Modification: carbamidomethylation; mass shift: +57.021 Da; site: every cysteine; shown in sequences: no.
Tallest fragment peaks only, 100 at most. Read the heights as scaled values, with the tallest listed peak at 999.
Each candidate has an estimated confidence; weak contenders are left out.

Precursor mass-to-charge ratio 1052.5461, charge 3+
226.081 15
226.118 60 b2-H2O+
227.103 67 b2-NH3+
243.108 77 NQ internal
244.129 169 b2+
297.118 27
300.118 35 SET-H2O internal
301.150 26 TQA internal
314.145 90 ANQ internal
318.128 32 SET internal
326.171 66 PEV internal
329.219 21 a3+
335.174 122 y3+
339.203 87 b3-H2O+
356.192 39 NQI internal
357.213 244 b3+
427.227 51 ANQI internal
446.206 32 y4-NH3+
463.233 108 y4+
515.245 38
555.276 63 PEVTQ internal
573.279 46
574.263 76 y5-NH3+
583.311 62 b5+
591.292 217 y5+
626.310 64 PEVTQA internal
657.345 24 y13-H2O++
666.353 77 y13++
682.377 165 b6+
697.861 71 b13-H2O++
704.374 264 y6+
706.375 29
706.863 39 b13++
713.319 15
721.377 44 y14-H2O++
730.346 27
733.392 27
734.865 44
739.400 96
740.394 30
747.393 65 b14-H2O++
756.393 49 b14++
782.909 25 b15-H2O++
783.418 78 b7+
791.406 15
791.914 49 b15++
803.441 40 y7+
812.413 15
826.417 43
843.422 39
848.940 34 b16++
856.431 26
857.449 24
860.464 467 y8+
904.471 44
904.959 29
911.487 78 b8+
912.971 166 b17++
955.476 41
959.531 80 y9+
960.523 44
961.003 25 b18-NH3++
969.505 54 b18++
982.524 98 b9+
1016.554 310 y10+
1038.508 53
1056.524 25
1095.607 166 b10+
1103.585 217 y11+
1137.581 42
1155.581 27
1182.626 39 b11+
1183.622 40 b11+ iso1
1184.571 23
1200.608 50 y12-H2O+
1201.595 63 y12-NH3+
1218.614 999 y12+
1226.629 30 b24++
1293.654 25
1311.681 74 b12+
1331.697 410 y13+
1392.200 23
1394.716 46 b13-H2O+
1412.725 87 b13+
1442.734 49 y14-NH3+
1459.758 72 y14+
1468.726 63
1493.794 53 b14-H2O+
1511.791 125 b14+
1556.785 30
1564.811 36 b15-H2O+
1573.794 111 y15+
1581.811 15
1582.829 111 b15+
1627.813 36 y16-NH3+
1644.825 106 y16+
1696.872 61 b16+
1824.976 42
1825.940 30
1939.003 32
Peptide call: DKIPEVTQALSETVANQIN[Deamidated]SGVGVIQQGMK
Probability: 99%
Chemical formula: C134H227N37O48S | Explained intensity: 86% | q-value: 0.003 | Protein's organism: Nezara viridula | Precursor neutral mass: 3154.616 Da | Order not fixed by the main ion series: D1-K2, P4-E5, G28-K30

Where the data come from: This one is from Nezara viridula. Conditions of this sample: material: salivary glands; sex and stage: mature female; extract: soluble protein extract, trypsin digest. The proteins were cleaved with trypsin. The mass spectrometer was Q Exactive Plus.